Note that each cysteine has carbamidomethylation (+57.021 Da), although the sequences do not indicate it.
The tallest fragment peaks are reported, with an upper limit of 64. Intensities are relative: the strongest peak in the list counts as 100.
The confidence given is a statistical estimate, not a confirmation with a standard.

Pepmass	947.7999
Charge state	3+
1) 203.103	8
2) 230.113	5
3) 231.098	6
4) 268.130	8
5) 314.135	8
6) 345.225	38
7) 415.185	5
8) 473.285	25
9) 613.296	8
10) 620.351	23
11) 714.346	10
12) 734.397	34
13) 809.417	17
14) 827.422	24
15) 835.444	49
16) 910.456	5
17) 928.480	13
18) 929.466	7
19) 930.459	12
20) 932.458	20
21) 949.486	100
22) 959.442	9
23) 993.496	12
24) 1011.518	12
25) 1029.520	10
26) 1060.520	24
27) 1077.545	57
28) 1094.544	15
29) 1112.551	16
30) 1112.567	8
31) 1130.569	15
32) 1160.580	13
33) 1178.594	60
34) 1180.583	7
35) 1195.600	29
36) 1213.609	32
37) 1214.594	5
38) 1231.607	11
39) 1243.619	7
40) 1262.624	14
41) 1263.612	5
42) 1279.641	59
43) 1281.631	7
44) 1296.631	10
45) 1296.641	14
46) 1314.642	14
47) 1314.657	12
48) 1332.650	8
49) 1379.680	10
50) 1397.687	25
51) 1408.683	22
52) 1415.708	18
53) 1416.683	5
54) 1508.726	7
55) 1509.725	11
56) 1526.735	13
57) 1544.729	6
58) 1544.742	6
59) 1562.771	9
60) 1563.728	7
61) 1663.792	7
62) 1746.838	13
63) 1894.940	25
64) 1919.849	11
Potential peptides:
1. SVTSTHTITTTTTTETTQNTNFQGIR, probability 0.99
PTMs: none | Explained intensity: 74% | Source protein: Epiplakin isoform X1 (eppk1, A0AC58HX54) | Taxon: Danio rerio | Order taken from the database: S1-H6, G24-R26
Peak labels: 949.486 is y8 | 1178.594 is y10 | 1279.641 is y11 | 1077.545 is y9 | 835.444 is y7 | 345.225 is y3 | 734.397 is y6 | 1213.609 is b12-H2O | 473.285 is y4 | 1060.520 is y9-NH3 | 827.422 is b8 | 620.351 is y5 | 1408.683 is y12 | 932.458 is y8-NH3 | 1415.708 is b14-H2O | 809.417 is b8-H2O | 1112.551 is b11-H2O | 1130.569 is b11 | 1262.624 is y11-NH3 | 1160.580 is y10-H2O | 928.480 is b9 | 1746.838 is b17-H2O | 1314.657 is b13-H2O | 1011.518 is b10-H2O | 1231.607 is b12 | 1509.725 is y13 | 1029.520 is b10 | 714.346 is b7 | 1562.771 is b15 | 1332.650 is b13 | 203.103 is TT internal | 613.296 is b6 | 1663.792 is b16 | 231.098 is TE internal | 1544.742 is b15-H2O | 230.113 is TQ internal | 910.456 is b9-H2O

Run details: Organism: Danio rerio. The sample: material: regenerating mandible tissue. Protease: trypsin. The mass spectrometer used for acquisition was Q Exactive HF. The peak lists were processed by MaxQuant, which moves fragments of known charge to their 1+ m/z.